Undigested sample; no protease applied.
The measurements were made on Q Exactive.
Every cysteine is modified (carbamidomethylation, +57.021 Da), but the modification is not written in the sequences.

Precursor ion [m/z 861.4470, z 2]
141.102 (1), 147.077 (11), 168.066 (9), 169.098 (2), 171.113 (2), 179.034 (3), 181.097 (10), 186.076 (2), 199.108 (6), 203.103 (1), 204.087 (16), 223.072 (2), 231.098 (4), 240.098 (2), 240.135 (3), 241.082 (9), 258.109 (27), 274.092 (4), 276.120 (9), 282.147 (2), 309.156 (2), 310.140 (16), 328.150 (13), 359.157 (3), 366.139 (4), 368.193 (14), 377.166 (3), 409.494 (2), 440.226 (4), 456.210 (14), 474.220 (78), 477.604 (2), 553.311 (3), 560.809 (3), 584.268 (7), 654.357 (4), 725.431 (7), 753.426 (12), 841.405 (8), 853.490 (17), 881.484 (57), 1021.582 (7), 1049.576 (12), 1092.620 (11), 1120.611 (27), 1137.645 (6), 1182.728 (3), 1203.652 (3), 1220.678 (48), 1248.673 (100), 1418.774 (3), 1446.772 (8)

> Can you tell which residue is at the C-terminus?
Q (glutamine).

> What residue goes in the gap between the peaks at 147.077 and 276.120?
The peaks are 129.043 apart, matching glutamate (E) with residue mass 129.043.

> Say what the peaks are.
[(147.08, "y1 +Q"), (276.12, "y2 +E"), (377.17, "y3 +T"), (474.22, "y4 +P"), (841.41, "y8"), (440.23, "b4"), (553.31, "b5 +I"), (654.36, "b6 +T"), (753.43, "b7 +V"), (881.48, "b8 +Q"), (1049.58, "b10 +PA"), (1120.61, "b11 +A"), (560.81, "b11^2"), (1248.67, "b12 +Q"), (1446.77, "b14 +PT"), (258.11, "y2-18"), (359.16, "y3-18"), (456.21, "y4-18"), (584.27, "y5-18"), (725.43, "a7"), (853.49, "a8"), (1021.58, "a10"), (1092.62, "a11"), (1220.68, "a12"), (1418.77, "a14"), (141.10, "int. PA-28"), (169.10, "int. PA"), (171.11, "int. PT-28"), (181.10, "int. PT-18"), (199.11, "int. PT"), (203.10, "int. TE-28"), (231.10, "int. TE"), (240.14, "int. PAA"), (310.14, "int. PTE-18"), (328.15, "int. PTE"), (368.19, "int. QPAA")]

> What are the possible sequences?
{"RGPEITVQPAAQPTEQ": "very strong"}

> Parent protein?
Vascular endothelial growth factor receptor 2 (Kdr, P35918, Mus musculus), residues 547 to 562.

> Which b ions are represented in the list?
b4, b5, b6, b7, b8, b10, b11, b12 and b14.